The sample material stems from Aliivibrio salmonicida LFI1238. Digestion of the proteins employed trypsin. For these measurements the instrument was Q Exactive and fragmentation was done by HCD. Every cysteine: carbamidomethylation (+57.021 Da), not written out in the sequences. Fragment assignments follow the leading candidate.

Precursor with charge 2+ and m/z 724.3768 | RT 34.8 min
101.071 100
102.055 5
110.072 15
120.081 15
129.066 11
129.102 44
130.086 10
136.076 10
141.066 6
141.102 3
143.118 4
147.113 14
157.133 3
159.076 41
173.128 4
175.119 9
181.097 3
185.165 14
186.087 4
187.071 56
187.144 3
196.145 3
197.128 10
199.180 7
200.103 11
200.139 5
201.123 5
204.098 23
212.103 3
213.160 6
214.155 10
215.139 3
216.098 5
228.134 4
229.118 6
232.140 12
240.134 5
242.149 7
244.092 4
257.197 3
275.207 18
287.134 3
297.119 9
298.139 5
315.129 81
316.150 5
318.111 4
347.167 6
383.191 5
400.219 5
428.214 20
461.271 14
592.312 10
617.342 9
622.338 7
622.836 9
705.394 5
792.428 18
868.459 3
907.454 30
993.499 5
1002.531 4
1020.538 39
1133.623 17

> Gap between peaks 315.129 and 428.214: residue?
They sit 113.085 apart, and that matches leucine or isoleucine (L/I) (residue mass 113.084).

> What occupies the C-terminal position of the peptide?
Residue: lysine (K).

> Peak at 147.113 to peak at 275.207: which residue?
With a residue mass of 128.095, lysine (K) matches the gap of 128.094.

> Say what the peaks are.
y1 at 147.113 | y2 at 275.207 | y4 at 461.271 | y5 at 592.312 | y6 at 705.394 | y7 at 792.428 | y8 at 907.454 | y9 at 1020.538 | y10 at 1133.623 | b2 at 187.071 | b3 at 315.129 | b4 at 428.214 | y1-H2O at 129.102 | y1-NH3 at 130.086 | y2-H2O at 257.197 | y9-H2O at 1002.531 | y11-H2O++ at 622.338 | y11-NH3++ at 622.836 | b3-H2O at 297.119 | a2 at 159.076 | a3 at 287.134 | a4 at 400.219 | internal SL-CO at 173.128 | internal AQ at 200.103 | internal SL at 201.123 | internal QI-CO at 214.155 | internal ID at 229.118 | internal QI at 242.149 | internal IDS-H2O at 298.139 | internal IDS at 316.150 | internal MGE at 318.111 | Q immonium at 101.071 | E immonium at 102.055

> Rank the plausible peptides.
DAQIIDSLMGEKK
Probability correct: 0.99

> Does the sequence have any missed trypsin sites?
1 (after K12).

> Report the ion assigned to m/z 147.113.
Identity of m/z 147.113: y1 - the last residue (K), charge 1+.

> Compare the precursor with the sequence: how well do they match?
Theoretical m/z 724.3767; mass error +0.1 ppm.